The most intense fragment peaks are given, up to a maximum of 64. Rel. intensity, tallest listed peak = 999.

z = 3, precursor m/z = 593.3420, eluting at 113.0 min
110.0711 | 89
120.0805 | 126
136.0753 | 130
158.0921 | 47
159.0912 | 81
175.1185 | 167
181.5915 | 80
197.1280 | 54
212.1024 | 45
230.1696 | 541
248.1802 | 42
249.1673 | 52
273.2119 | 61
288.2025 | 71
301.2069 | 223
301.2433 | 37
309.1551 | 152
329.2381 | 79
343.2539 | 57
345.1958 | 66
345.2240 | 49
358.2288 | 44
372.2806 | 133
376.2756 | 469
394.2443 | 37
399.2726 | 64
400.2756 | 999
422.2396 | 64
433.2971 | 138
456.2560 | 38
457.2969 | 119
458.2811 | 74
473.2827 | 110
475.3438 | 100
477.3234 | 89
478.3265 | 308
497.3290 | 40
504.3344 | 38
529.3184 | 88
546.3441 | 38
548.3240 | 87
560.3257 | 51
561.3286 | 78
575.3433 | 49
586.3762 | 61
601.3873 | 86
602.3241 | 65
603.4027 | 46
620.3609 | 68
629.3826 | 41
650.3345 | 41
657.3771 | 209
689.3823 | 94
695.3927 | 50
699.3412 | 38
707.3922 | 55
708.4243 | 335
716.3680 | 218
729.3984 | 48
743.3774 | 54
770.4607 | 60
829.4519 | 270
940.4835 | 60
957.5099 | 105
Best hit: [TMT6plex]-AVPPNLQLNEQGLR
Confidence: confident, 99%
Modified residues: a TMT 6/10/11-plex tag on the N-terminus
Elemental formula: C75[13C]4H133N22[15N]O23
Calculated mass: 1777.0049 Da
Error: -0.4 ppm
Intensity explained: 52%
Bonds covered: 12 of 13
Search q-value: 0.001
Precursor neutral mass: 1777.004 Da
Termini: one end was not made by the enzyme
Order not fixed by the main ion series: P4-N5
Fragment matches: 158.0921 is y1-NH3 | 175.1185 is y1 | 197.1280 is VP internal | 212.1024 is PN internal | 230.1696 is whole tag | 273.2119 is a1 | 288.2025 is y2 | 301.2069 is b1 | 309.1551 is PPN internal | 345.2240 is y3 | 372.2806 is a2 | 400.2756 is b2 | 422.2396 is PPNL internal | 456.2560 is y4-NH3 | 473.2827 is y4 | 497.3290 is b3 | 602.3241 is y5 | 699.3412 is y6-NH3 | 708.4243 is b5 | 716.3680 is y6 | 829.4519 is y7 | 940.4835 is y8-NH3 | 957.5099 is y8

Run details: Sample origin: Sus scrofa domesticus. Conditions of this sample: material: lung tissue; tmt mix: control and hydrogen sulfide inhalation lung samples; fraction: fraction 4. Cleavage enzyme: trypsin. The spectra come from Orbitrap Fusion Lumos, and fragmentation was by HCD.